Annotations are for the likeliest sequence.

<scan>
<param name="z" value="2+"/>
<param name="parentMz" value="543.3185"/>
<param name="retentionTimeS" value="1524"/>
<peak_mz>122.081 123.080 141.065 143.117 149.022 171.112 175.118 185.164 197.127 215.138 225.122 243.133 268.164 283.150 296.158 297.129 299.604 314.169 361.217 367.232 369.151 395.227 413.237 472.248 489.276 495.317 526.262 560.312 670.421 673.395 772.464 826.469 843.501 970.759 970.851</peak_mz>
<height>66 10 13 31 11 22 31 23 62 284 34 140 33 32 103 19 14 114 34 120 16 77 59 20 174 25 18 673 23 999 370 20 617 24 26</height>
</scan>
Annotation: 143.12 is int AV-CO; 171.11 is int AV; 175.12 is y1; 215.14 is a2; 225.12 is b2-H2O; 243.13 is b2; 296.16 is b3-H2O; 314.17 is b3; 361.22 is y3; 395.23 is b4-H2O; 413.24 is b4; 472.25 is y4-NH3; 489.28 is y4; 560.31 is y5; 673.40 is y6; 772.46 is y7; 826.47 is y8-NH3; 843.50 is y8
Best match: ELAVLAQSVR
How sure: 99%
Also possible: -
Formula: C47H84N14O15
Calculated mass: 1084.6241 Da
Intensity explained: 88%
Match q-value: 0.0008
Protein: Uncharacterized protein (SS50377_14875, V6LM55)
Organism: Spironucleus salmonicida
Measured neutral mass: 1084.622 Da
Order not shown by the fragments: E1-L2, S8-V9

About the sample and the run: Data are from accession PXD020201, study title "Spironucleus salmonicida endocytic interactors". Origin (species): Spironucleus salmonicida. The study looks at the endocytic system of Giardia lamblia and related metamonads, including clathrin heavy chain (CHC) and light chain across lineages. For Spironucleus salmonicida, HA-tagged CHC interactors were identified by native (non-cross-linked) co-immunoprecipitation, with co-IPs from non-transgenic wild-type parasites as controls. Sample conditions: extract: native anti-HA co-immunoprecipitation eluate. Digestion was done with trypsin. Spectra were acquired on Orbitrap Fusion Lumos.